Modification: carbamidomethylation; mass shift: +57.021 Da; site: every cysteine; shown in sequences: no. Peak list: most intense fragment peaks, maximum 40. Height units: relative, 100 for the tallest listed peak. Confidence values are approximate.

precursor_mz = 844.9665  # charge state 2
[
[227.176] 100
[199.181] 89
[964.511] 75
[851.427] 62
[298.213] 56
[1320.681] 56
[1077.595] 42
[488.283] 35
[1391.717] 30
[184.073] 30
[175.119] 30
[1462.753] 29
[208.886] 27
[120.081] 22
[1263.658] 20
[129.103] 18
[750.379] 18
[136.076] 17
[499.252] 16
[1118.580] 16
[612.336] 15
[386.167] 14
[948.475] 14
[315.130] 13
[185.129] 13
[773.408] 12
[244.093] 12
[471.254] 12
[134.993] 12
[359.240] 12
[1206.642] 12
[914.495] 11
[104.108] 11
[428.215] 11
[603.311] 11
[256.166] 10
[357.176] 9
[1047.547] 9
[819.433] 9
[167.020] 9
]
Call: LLAAGGEIITFDELAR
Match probability: 99%
Close rivals: -
Modified residues: none
Chemical formula: C76H125N19O24
Calculated monoisotopic mass: 1687.9145 Da
Error: +2.3 ppm
Precursor neutral mass: 1687.918 Da
Ion assignments:
[
[227.176] 100 b2
[199.181] 89 a2
[964.511] 75 y8
[851.427] 62 y7
[298.213] 56 b3
[1320.681] 56 y12
[1077.595] 42 y9
[488.283] 35 y4
[1391.717] 30 y13
[184.073] 30 unknown
[175.119] 30 y1
[1462.753] 29 y14
[208.886] 27 unknown
[120.081] 22 F immonium
[1263.658] 20 y11
[129.103] 18 unknown
[750.379] 18 y6
[136.076] 17 unknown
[499.252] 16 unknown
[1118.580] 16 unknown
[612.336] 15 b7
[386.167] 14 unknown
[948.475] 14 unknown
[315.130] 13 internal AGGE
[185.129] 13 internal LA
[773.408] 12 unknown
[244.093] 12 internal GGE
[471.254] 12 y4-NH3
[134.993] 12 unknown
[359.240] 12 y3
[1206.642] 12 y10
[914.495] 11 unknown
[104.108] 11 unknown
[428.215] 11 unknown
[603.311] 11 y5
[256.166] 10 internal LAA
[357.176] 9 internal GGEI
[1047.547] 9 unknown
[819.433] 9 unknown
[167.020] 9 unknown
]

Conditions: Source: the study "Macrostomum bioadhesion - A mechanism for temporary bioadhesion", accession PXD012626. Organism of origin: Macrostomum lignano. Conditions of this sample: strain: DV1. The protease here was trypsin. Tandem mass spectra were obtained on Q Exactive by means of HCD fragmentation.